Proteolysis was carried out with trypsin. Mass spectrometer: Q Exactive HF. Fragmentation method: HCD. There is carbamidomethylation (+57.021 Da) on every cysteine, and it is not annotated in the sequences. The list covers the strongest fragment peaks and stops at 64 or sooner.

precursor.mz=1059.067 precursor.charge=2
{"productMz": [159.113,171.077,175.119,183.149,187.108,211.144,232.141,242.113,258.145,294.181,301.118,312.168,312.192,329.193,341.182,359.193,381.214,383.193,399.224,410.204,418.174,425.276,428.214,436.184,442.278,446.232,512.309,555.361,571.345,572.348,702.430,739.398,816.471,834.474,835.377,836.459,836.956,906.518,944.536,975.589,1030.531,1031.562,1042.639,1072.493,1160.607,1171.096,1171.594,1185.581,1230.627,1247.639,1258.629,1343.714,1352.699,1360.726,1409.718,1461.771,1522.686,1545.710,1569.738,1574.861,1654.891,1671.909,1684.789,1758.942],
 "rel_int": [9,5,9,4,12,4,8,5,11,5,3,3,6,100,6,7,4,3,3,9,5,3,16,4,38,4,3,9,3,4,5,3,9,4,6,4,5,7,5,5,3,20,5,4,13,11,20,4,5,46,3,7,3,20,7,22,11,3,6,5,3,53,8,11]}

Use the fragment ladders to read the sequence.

Precursor m/z 1059.067 at 2+ works out to 2116.119 Da neutral mass.

y series, C-terminal residue first, counted from water plus a proton (19.018):
y1 175.119: +156.101 = R
y2 232.141: +57.022 = G
y3 329.193: +97.052 = P
y4 442.278: +113.085 = L/I
y5 555.361: +113.083 = L/I
y6 702.430: +147.069 = F
y7 816.471: +114.041 = N
y8 944.536: +128.065 = Q
y9 1031.562: +87.026 = S
y10 1160.607: +129.045 = E
y11 1247.639: +87.032 = S
y12 1360.726: +113.087 = L/I
y13 1461.771: +101.045 = T
y14 1574.861: +113.090 = L/I
y15 1671.909: +97.048 = P
y16 1758.942: +87.033 = S
Delta (MH+ - last y): 358.18 = an unread stretch

b ions, from the N-terminus, starting at a proton (1.007):
b2 187.108: +186.101 = perhaps S + V (order unknown)
b3 258.145: +71.037 = A
b4 359.193: +101.048 = T

Result: {186.101}ATSPLTLSESQNFLLPGR, incomplete where a mass is shown. Any L could be I.

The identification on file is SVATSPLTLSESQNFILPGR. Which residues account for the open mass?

186.101 Da is SV, whose residues add up to 186.100.
Whole peptide: calculated 2116.116 Da, measured 2116.119.

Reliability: very high
Explained peaks:
159.113: a2
175.119: y1
183.149: PL-CO internal
187.108: b2
211.144: PL internal
232.141: y2
258.145: b3
294.181: PLT-H2O internal
312.168: y3-NH3
312.192: PLT internal
329.193: y3
341.182: b4-H2O
359.193: b4
399.224: TSPL internal
425.276: PLTL internal
428.214: b5-H2O
442.278: y4
512.309: PLTLS internal
555.361: y5
702.430: y6
739.398: b8-H2O
816.471: y7
836.459: y15^2
836.956: y15^2 isotope
944.536: y8
1031.562: y9
1160.607: y10
1247.639: y11
1360.726: y12
1461.771: y13
1574.861: y14
1654.891: y15-NH3
1671.909: y15
1758.942: y16